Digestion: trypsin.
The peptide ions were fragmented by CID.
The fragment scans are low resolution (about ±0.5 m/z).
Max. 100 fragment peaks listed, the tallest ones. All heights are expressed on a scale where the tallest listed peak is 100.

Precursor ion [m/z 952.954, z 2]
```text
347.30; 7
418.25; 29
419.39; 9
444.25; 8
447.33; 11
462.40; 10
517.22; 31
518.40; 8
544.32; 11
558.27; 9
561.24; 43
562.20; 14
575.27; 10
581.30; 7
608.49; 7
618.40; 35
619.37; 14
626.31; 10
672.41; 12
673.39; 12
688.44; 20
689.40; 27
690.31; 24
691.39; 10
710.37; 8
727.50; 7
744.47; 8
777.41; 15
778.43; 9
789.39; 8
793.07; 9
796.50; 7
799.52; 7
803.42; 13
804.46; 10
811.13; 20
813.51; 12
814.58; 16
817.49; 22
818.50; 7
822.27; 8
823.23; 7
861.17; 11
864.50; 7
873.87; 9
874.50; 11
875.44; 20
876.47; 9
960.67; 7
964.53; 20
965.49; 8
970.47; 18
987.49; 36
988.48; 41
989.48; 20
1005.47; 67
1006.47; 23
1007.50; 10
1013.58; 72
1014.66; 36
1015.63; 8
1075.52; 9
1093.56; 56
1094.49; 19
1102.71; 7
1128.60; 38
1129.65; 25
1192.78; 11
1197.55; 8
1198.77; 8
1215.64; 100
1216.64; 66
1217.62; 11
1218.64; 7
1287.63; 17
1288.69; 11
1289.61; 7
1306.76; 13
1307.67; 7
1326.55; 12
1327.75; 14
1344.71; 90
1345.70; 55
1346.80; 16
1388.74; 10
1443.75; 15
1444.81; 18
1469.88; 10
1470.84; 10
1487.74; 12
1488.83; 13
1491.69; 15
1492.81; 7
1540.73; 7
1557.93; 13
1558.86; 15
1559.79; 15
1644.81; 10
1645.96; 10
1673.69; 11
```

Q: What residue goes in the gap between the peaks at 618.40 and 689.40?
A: The gap amounts to 71.00; the matching residue is alanine (A) at residue mass 71.04.

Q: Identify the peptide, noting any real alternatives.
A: M(ox)LSNVESDLPNATVADGR, very high

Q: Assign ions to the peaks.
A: 1215.64 = y(12), 1344.71 = y(13), 1013.58 = y(10), 1005.47 = b(9), 1345.70 = y(13) 13C, 561.24 = b(5), 988.48 = b(9)-NH3, 1128.60 = y(11), 987.49 = b(9)-H2O, 1014.66 = y(10) 13C, 618.40 = y(6), 517.22 = y(5), 418.25 = y(4), 689.40 = y(7), 1129.65 = y(11) 13C, 690.31 = b(6), 1006.47 = b(9) 13C, 875.44 = b(8)-NH3, 989.48 = b(9)-NH3 13C, 1287.63 = b(12), 1443.75 = y(14), 1558.86 = b(15), 1559.79 = b(15) 13C, 777.41 = b(7), 562.20 = b(5) 13C, 619.37 = y(6) 13C, 1557.93 = y(15), 803.42 = y(8), 1488.83 = b(14) 13C, 1487.74 = b(14), 672.41 = y(7)-NH3 or b(6)-H2O, 1288.69 = b(12) 13C, 544.32 = b(5)-NH3, 1673.69 = b(16), 1645.96 = y(16) 13C, 1644.81 = y(16), 1388.74 = b(13), 691.39 = b(6) 13C, 419.39 = y(4) 13C, 778.43 = b(7) 13C, 876.47 = b(8)-NH3 13C, 518.40 = y(5) 13C, 444.25 = b(4)-H2O, 1102.71 = b(10), 347.30 = y(3), 864.50 = a(8), 608.49 = y(12)++

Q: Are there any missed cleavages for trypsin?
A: It has none.